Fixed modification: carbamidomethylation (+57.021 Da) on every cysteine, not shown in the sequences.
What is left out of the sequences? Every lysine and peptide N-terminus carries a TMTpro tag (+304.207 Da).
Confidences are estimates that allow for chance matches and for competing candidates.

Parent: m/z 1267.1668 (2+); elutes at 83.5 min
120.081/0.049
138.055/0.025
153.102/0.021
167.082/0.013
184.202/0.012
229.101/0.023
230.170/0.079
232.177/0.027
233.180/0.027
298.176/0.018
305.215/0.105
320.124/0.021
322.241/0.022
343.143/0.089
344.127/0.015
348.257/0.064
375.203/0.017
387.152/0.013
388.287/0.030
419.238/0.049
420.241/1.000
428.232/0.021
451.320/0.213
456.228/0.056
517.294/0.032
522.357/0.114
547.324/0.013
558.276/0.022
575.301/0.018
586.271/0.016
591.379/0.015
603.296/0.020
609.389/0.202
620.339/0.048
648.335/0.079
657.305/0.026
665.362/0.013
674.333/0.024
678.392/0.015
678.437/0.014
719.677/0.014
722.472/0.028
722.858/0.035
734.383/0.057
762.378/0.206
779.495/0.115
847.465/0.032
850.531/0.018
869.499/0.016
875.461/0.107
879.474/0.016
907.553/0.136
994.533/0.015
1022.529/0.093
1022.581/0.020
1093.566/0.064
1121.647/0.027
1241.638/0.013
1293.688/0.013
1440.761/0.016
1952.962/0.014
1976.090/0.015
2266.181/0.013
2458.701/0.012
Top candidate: DPMNLFAFGDVDGAGISAK
Posterior probability: 99%
PTMs: only the fixed ones; Precursor mass error: +0.4 ppm; Matched intensity: 81%; Bonds covered: 17 of 18; Source protein: NHL repeat containing 2 (Nhlrc2, A0ABK0M4I3); Protein positions: 455-473; Observed mass: 2532.319 Da; Residues the ladder does not order: G9-D10
Ions assigned:
* 120.081 = immonium F
* 229.101 = internal PM
* 305.215 = intact tag
* 320.124 = internal FGD
* 343.143 = internal PMN
* 375.203 = internal NLF
* 387.152 = internal GDVD
* 420.241 = b1
* 451.320 = y1
* 456.228 = internal PMNL
* 517.294 = b2
* 522.357 = y2
* 591.379 = y3-H2O
* 603.296 = internal PMNLF
* 609.389 = y3
* 620.339 = a3
* 648.335 = b3
* 674.333 = internal PMNLFA
* 722.472 = y4
* 734.383 = a4
* 762.378 = b4
* 779.495 = y5
* 847.465 = a5
* 850.531 = y6
* 875.461 = b5
* 907.553 = y7
* 994.533 = a6
* 1022.529 = b6
* 1022.581 = y8
* 1093.566 = b7
* 1121.647 = y9
* 1293.688 = y11
* 1440.761 = y12

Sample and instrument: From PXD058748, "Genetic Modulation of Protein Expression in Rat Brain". Material from Rattus norvegicus was analysed. Sample details: material: whole brain. The protease here was trypsin. For these measurements the instrument was Orbitrap Fusion and fragmentation was done by HCD.